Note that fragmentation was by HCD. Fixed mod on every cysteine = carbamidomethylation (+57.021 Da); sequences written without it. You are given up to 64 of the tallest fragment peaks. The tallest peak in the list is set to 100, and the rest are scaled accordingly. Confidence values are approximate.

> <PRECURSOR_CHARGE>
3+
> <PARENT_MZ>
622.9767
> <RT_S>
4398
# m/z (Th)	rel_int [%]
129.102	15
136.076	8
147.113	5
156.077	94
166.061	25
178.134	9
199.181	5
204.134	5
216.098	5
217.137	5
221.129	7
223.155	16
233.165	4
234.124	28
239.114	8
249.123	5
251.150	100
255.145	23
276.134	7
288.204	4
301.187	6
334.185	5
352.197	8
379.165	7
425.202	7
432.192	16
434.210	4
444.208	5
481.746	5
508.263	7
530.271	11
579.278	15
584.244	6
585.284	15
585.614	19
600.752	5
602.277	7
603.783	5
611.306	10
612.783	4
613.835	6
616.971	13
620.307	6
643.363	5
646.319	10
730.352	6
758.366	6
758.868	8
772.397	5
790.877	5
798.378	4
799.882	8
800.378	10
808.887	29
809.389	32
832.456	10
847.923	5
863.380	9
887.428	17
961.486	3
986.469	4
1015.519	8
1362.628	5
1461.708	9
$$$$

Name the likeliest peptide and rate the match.
LHTFESHKDEIFQVH [99%]

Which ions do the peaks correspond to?
251.15 b2
156.08 y1
809.39 y13^2+ isotope
808.89 y13^2+
255.15 y2
585.61 y14^3+ isotope
887.43 y7
223.16 a2
585.28 y14^3+
616.97 parent-H2O^3+
530.27 y4
611.31 y10-H2O^2+
800.38 y13-NH3^2+
352.20 b3
799.88 y13-H2O^2+
758.87 y12^2+ isotope
1015.52 y8
239.11 int(HT)
508.26 y8^2+
276.13 int(FQ)
221.13 int(TF-CO)
620.31 y10^2+
758.37 y12^2+
481.75 b8-H2O^2+
603.78 b10-H2O^2+
249.12 int(TF)
334.19 b3-H2O
772.40 y6
798.38 b13-NH3^2+
612.78 b10^2+